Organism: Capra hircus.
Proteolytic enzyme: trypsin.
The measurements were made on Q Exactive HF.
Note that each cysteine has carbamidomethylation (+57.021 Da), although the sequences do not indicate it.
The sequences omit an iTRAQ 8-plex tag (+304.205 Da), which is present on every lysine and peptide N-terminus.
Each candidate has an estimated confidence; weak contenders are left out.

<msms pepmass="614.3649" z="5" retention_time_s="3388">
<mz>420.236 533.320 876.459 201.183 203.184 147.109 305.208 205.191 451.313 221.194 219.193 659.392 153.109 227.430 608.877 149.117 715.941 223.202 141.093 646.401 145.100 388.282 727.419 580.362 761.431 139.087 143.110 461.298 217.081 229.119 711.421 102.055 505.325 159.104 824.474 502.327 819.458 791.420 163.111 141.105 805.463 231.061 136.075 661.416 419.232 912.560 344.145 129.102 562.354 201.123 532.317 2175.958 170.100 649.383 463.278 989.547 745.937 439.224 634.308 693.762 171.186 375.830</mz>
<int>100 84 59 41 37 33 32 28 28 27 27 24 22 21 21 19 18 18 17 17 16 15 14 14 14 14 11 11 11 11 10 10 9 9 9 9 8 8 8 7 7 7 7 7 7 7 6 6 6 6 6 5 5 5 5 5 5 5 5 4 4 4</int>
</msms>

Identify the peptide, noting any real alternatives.
DLLDDLKSELTGKFEK
Conf.: 0.99
Runners-up: n/a

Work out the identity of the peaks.
y1 = 451.313, y2 = 580.362, y3 = 727.419, y5²⁺ = 608.877, y6²⁺ = 659.392, y7²⁺ = 715.941, y10³⁺ = 693.762, b1 = 420.236, b2 = 533.320, b3 = 646.401, b4 = 761.431, b5 = 876.459, b6 = 989.547, b7²⁺ = 711.421, b9²⁺ = 819.458, y2-H2O = 562.354, b8-H2O²⁺ = 745.937, a2 = 505.325, int. LD-CO = 201.123, int. SE = 217.081, int. LD = 229.119, int. DD = 231.061, int. LDD = 344.145, int. DLK = 661.416, immonium E = 102.055

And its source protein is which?
Annexin (A0A8C2PK75), residues 37 to 52; number of other genes with the same peptide: 5.